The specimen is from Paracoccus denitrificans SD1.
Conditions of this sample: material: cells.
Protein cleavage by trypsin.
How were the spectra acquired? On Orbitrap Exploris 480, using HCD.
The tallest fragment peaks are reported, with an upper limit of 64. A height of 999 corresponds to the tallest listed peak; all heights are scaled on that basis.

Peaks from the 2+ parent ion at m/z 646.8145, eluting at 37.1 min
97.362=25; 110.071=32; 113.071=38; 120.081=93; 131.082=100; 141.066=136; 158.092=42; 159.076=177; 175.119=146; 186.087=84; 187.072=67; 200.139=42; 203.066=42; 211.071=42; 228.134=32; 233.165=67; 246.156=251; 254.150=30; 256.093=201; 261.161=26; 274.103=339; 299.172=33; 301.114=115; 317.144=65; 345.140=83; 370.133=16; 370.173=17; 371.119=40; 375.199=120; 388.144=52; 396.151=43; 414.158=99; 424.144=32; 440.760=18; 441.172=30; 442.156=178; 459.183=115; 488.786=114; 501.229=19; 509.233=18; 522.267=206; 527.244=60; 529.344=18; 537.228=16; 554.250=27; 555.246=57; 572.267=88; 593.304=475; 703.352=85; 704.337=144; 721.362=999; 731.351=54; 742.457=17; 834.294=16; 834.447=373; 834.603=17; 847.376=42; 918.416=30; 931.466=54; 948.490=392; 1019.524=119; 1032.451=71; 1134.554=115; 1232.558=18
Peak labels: F immonium at 120.08; a2 at 131.08; b2-H2O at 141.07; y1-NH3 at 158.09; b2 at 159.08; y1 at 175.12; int(AN) at 186.09; int(DA) at 187.07; int(NI-CO) at 200.14; int(SD) at 203.07; int(NI) at 228.13; y2 at 246.16; b3-H2O at 256.09; b3 at 274.10; int(ANI) at 299.17; int(DAN) at 301.11; a4 at 317.14; b4 at 345.14; y3 at 375.20; int(SDAN) at 388.14; b5-H2O at 441.17; b5-NH3 at 442.16; b5 at 459.18; y4 at 522.27; b6-NH3 at 555.25; b6 at 572.27; y5 at 593.30; y6-H2O at 703.35; y6-NH3 at 704.34; y6 at 721.36; y7 at 834.45; y8-NH3 at 931.47; y8 at 948.49; y9 at 1019.52; y10 at 1134.55
Hits:
#1 ASDANIQAFEAR: firm
Modifications: none
Calculated mass: 1291.6157 Da
Mass error: -1.0 ppm
Matched intensity: 84%
Bond coverage: 10 of 11
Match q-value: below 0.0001
Protein's organism: Paracoccus denitrificans